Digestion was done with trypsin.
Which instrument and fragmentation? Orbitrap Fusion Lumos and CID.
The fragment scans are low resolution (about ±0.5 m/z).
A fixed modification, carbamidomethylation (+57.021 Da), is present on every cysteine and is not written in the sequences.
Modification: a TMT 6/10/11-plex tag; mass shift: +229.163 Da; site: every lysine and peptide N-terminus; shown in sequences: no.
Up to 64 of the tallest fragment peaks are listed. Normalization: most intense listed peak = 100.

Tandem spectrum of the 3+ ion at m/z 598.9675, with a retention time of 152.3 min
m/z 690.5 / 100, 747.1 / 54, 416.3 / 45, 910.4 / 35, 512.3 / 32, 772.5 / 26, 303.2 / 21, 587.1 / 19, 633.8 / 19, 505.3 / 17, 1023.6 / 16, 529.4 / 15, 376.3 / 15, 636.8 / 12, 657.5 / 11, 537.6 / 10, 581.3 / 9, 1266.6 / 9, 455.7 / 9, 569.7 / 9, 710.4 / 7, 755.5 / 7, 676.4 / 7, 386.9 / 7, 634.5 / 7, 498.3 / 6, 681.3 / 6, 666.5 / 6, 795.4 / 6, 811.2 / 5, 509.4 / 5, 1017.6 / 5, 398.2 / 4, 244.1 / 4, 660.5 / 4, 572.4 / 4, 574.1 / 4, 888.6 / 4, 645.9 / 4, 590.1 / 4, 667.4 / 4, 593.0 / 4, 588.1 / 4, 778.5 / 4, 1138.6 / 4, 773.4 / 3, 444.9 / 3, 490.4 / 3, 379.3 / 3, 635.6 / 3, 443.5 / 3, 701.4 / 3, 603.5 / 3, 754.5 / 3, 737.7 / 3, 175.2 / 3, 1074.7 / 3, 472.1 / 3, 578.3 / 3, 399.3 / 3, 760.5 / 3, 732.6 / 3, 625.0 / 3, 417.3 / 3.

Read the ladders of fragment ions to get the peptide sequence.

Since the precursor at m/z 598.9675 has charge 3+, its neutral mass is 1793.881 Da.

y series, read from the C-terminus, beginning at water plus a proton (19.018):
y1 175.2: +156.2 = R
y2 303.2: +128.0 = Q
y3 416.3: +113.1 = L/I
y4 529.4: +113.1 = L/I
y5 657.5: +128.1 = Q
y6 772.5: +115.0 = D
Going from the last y ion to the whole peptide (MH+): 1022.4 = a gap, left open

b ladder, read from the N-terminal end, beginning with a proton (1.007):
b(n) 666.5: +665.5 = a gap, left open
b(n) 795.4: +128.9 = E
b(n) 910.4: +115.0 = D
b(n) 1023.6: +113.2 = L/I
b(n) 1138.6: +115.0 = D
b(n) 1266.6: +128.0 = Q

The steps fix [665.5]EDLDQLLQR, where a mass stands for residues that they leave open. L = Leu or Ile.

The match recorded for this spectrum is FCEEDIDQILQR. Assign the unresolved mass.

The gap of 665.5 is (+229.16)-FC(+57.02)E, calculated 665.305.
The whole peptide comes to 1793.882 Da, against 1793.881 measured.

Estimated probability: 99%
Annotated peaks: 175.2 y1, 303.2 y2, 386.9 y6²⁺, 416.3 y3, 417.3 y3+i, 443.5 y7²⁺, 455.7 b5²⁺, 509.4 a2, 512.3 b6²⁺, 529.4 y4, 569.7 b7²⁺, 633.8 b8²⁺, 657.5 y5, 666.5 b3, 681.3 b9-H2O²⁺, 690.5 b9²⁺, 747.1 b10²⁺, 772.5 y6, 773.4 y6+i, 795.4 b4, 910.4 b5, 1023.6 b6, 1138.6 b7, 1266.6 b8